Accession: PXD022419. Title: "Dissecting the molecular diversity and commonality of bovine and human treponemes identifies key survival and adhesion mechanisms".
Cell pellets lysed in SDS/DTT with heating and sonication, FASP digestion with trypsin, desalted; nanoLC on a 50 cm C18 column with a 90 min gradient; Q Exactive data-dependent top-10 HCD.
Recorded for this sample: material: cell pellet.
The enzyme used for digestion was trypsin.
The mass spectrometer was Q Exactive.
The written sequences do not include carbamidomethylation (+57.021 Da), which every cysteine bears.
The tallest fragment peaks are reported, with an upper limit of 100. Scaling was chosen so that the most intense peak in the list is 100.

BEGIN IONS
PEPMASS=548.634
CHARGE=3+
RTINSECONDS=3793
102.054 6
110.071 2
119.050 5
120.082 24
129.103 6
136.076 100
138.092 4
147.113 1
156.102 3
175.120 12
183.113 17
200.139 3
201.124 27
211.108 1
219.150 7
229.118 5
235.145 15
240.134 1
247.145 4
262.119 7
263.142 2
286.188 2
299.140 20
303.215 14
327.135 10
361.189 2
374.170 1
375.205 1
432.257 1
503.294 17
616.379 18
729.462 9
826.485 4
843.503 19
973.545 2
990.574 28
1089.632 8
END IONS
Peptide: EVYYVFNLLAEKR
Confidence: medium, 75%
Runners-up: EVYYVFNILAEKR (very low, 25%)
Matched peaks (best match): 136.076 is Y immonium | 990.574 is y8+ | 201.124 is a2+ | 120.082 is F immonium | 299.140 is internal YY-CO | 843.503 is y7+ | 616.379 is y5+ | 503.294 is y4+ | 235.145 is internal VY-CO | 303.215 is y2+ | 175.120 is y1+ | 327.135 is internal YY | 729.462 is y6+ | 262.119 is internal FN | 219.150 is internal VF-CO | 102.054 is a1+ | 229.118 is b2+ | 826.485 is y7-NH3+ | 247.145 is internal VF | 263.142 is internal VY | 361.189 is internal VFN | 973.545 is y8-NH3+ | 286.188 is y2-NH3+ | 374.170 is b3-H2O+ | 211.108 is b2-H2O+ | 432.257 is y3+ | 375.205 is internal FNL